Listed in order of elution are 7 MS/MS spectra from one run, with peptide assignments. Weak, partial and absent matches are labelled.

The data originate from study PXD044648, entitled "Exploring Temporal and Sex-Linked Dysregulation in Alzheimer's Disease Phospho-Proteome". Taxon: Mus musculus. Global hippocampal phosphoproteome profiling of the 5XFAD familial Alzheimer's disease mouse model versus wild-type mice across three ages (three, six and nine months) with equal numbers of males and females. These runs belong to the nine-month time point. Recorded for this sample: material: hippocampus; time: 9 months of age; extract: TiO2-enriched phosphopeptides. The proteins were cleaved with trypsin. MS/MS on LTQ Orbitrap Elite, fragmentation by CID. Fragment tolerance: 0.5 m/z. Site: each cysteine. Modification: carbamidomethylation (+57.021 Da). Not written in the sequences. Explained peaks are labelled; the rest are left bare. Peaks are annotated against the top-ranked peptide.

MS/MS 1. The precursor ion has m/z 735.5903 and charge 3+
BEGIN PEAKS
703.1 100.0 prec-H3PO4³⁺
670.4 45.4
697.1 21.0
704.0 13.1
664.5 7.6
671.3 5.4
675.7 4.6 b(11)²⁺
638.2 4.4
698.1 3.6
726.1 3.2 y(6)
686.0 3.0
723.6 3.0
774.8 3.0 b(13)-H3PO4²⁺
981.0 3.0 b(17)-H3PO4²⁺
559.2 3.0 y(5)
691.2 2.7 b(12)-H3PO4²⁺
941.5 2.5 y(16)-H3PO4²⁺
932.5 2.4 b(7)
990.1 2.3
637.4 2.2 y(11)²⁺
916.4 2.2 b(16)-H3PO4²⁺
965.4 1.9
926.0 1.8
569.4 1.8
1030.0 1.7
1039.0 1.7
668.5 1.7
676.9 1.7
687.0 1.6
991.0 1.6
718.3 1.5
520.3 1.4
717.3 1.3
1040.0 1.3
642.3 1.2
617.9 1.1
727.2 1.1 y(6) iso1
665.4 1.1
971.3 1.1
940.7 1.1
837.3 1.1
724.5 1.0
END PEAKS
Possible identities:
* KPES[Phospho]S[Phospho]KDSSEDES[Phospho]GPEEK (prob. 0.20)
* KPES[Phospho]SKDS[Phospho]SEDES[Phospho]GPEEK (prob. 0.15)
* KPESSKDS[Phospho]S[Phospho]EDES[Phospho]GPEEK (prob. 0.15)
* KPES[Phospho]SKDSS[Phospho]EDES[Phospho]GPEEK (prob. 0.15)
Precursor neutral mass: 2203.749 Da

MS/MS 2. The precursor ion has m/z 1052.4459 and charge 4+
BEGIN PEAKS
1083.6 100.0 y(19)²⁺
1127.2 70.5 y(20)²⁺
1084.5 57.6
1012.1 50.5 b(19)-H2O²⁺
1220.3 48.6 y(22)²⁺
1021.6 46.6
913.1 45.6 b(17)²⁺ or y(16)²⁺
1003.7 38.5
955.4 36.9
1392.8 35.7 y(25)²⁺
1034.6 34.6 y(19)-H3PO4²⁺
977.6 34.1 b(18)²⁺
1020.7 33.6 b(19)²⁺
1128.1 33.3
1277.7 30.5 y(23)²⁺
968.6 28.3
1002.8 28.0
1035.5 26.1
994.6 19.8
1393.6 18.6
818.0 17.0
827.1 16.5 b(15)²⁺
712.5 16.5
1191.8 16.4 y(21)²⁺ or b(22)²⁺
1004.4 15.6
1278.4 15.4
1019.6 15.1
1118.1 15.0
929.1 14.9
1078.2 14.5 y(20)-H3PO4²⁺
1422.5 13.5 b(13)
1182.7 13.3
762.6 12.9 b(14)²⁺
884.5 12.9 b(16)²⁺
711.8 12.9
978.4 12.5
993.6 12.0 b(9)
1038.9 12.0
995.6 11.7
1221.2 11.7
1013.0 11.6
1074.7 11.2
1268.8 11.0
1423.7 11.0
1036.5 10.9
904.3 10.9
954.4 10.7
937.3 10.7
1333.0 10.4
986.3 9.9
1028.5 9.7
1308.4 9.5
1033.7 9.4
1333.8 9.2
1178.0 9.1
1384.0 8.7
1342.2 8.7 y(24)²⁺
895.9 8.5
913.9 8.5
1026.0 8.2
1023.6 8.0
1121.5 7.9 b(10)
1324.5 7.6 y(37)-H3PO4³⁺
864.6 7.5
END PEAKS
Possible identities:
* HQPGQESTQQSDVTEDGESPEDPSGTEGQLS[Phospho]EEEKPEK at M+1 (prob. 0.50)
* HQPGQESTQQSDVTEDGESPEDPS[Phospho]GTEGQLSEEEKPEK at M+1 (prob. 0.25)
* HQPGQESTQQSDVTEDGESPEDPSGT[Phospho]EGQLSEEEKPEK at M+1 (prob. 0.15)
Protein: Seipin (Bscl2, Q9Z2E9); Protein positions: 291-328; Precursor neutral mass: 4205.754 Da (M+1 peak)

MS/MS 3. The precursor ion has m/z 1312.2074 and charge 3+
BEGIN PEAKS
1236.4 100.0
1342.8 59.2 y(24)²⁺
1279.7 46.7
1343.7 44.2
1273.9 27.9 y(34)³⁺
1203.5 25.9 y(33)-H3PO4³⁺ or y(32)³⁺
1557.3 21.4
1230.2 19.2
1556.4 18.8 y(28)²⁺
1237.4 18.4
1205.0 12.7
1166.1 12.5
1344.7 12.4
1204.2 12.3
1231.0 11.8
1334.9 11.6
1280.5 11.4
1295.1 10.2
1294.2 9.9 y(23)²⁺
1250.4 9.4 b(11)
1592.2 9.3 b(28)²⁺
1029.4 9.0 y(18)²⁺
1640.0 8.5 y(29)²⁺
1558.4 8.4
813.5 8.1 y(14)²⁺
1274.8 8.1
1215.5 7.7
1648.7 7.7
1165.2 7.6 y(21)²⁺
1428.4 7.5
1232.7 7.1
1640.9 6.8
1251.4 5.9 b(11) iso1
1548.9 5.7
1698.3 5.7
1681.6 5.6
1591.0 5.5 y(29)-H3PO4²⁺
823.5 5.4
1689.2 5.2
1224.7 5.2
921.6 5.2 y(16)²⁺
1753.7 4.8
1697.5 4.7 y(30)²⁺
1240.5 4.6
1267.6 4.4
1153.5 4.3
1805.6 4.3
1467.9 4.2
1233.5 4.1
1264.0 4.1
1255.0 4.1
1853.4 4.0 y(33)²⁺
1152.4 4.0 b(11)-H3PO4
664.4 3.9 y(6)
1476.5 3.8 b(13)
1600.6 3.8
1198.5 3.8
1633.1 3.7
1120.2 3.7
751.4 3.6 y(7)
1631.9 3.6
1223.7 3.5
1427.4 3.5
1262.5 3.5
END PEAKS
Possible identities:
* NNPSQDS[Phospho]PCGLPEEGTLSETDRETCEQASTESATR at M+1 (prob. 0.85)
* NNPSQDS[Phospho]PCGLPEEGTLSETDRETCEQ[Deamidated]ASTESATR (prob. 0.10)
Elemental formula: C150H242N47O71PS2; Theoretical neutral mass: 3932.5950 Da; Matched intensity: 32%; Protein: DDB1- and CUL4-associated factor 6 (Dcaf6, Q9DC22); Protein positions: 578-612; Precursor neutral mass: 3933.600 Da (M+1 peak); Stretches of unproven order: P3-Q5, P8-L11, G15-L17, S18-E19, T20-D21, R22-A28, T30-R35

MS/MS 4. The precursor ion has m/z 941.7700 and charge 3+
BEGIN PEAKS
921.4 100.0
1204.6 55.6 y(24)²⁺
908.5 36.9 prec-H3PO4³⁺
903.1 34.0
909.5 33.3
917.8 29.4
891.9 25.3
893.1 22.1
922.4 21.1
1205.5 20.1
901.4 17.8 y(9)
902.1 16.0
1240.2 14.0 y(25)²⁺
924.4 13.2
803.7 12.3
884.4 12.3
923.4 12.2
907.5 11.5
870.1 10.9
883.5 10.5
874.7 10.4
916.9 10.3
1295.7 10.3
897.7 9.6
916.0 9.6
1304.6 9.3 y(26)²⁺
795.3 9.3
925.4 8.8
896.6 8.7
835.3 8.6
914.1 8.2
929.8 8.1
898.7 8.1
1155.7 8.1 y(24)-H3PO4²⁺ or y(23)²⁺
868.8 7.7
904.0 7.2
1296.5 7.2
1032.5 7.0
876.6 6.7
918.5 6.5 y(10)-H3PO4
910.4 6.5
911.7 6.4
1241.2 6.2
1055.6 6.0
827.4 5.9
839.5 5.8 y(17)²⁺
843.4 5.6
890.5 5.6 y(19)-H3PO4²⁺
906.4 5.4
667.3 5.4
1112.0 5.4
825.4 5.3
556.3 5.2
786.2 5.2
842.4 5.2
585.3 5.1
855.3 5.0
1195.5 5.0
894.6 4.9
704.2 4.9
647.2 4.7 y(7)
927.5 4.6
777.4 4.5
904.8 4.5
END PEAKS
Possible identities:
* LTEAPSCSVSISHVGPIADSS[Phospho]PAASSSK at M+1 (prob. 0.60)
* LTEAPSCSVSISHVGPIADS[Phospho]SPAASSSK at M+1 (prob. 0.15)
Precursor neutral mass: 2822.288 Da (M+1 peak)

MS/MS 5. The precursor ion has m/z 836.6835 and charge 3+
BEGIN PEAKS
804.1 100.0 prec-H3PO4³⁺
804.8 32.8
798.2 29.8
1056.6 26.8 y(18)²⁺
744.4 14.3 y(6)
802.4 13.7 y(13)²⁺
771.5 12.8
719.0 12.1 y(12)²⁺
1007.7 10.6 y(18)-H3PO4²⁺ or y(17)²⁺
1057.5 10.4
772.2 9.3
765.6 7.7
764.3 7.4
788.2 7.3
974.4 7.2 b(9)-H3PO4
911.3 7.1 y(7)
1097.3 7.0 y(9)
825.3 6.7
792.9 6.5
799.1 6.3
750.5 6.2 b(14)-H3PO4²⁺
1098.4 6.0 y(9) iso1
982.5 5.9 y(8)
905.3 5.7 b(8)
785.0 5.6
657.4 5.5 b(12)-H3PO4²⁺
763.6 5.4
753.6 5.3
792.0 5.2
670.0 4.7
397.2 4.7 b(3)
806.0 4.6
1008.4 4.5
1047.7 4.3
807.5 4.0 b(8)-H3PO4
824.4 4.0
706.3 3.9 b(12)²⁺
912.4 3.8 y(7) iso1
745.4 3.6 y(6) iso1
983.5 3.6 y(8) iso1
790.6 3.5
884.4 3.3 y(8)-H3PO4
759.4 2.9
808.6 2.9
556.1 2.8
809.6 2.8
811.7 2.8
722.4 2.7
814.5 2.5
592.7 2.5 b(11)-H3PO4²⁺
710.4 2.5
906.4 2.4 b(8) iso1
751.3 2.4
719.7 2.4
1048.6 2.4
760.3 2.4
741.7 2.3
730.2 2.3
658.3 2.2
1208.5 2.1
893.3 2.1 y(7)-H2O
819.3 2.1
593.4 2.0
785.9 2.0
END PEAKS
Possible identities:
* S[Phospho]KTPPSNLS[Phospho]PIEDAS[Phospho]PTEELR (prob. 0.50)
* SKT[Phospho]PPSNLS[Phospho]PIEDAS[Phospho]PTEELR (prob. 0.35)
* SKTPPS[Phospho]NLS[Phospho]PIEDAS[Phospho]PTEELR (prob. 0.05)
Protein: Protein bassoon (Bsn, O88737); Protein positions: 1100-1120; Precursor neutral mass: 2507.029 Da

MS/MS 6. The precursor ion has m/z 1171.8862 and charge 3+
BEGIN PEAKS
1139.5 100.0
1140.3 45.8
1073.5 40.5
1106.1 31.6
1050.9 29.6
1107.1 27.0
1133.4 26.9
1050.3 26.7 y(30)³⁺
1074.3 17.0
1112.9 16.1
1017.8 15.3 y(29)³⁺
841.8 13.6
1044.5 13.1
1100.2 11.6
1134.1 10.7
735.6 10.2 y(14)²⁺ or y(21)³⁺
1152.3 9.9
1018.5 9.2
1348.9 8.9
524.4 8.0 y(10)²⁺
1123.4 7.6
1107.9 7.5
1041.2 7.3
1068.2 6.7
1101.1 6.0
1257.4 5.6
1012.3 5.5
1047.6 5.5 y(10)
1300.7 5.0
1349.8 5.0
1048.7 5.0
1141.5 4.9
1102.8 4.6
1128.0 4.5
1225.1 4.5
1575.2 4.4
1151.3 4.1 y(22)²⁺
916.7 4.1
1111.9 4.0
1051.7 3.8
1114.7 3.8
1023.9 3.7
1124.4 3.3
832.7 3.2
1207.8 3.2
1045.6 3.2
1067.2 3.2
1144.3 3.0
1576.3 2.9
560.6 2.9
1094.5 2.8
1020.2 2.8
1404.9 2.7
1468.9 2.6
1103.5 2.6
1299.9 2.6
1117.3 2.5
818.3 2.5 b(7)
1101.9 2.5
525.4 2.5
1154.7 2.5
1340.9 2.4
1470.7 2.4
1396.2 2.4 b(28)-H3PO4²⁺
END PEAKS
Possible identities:
* TPS[Phospho]PPEEPSPLPS[Phospho]PTASPNHTLAPASPAPVRPR at M+1 (prob. 0.20)
* TPS[Phospho]PPEEPSPLPSPTAS[Phospho]PNHTLAPASPAPVRPR at M+1 (prob. 0.20)
* T[Phospho]PSPPEEPSPLPSPTAS[Phospho]PNHTLAPASPAPVRPR at M+1 (prob. 0.10)
* T[Phospho]PSPPEEPSPLPS[Phospho]PTASPNHTLAPASPAPVRPR at M+1 (prob. 0.10)
Precursor neutral mass: 3512.637 Da (M+1 peak)

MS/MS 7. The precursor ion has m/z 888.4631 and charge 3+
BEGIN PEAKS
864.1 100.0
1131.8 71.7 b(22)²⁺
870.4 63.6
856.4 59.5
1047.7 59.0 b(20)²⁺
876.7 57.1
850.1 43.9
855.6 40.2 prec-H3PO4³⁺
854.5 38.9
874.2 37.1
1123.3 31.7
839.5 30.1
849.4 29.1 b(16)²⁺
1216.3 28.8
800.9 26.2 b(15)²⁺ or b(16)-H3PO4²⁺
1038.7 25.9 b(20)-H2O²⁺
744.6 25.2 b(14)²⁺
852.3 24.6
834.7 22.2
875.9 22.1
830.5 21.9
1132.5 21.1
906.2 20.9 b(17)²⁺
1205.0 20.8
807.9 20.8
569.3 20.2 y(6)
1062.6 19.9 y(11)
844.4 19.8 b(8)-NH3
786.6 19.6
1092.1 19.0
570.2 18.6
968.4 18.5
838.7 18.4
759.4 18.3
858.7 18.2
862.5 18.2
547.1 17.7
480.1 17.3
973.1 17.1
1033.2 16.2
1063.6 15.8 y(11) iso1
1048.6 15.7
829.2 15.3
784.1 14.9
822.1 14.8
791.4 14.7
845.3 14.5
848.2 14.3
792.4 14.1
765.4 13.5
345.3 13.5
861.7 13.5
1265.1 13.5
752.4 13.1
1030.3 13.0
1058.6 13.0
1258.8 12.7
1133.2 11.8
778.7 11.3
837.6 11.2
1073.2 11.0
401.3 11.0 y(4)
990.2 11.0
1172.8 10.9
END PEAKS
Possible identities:
* KPS[Phospho]PTQAAETPALDLPLPSVPAPATL at M+1 (prob. 0.45)
* KPSPT[Phospho]QAAETPALDLPLPSVPAPATL at M+1 (prob. 0.05)
Precursor neutral mass: 2662.367 Da (M+1 peak)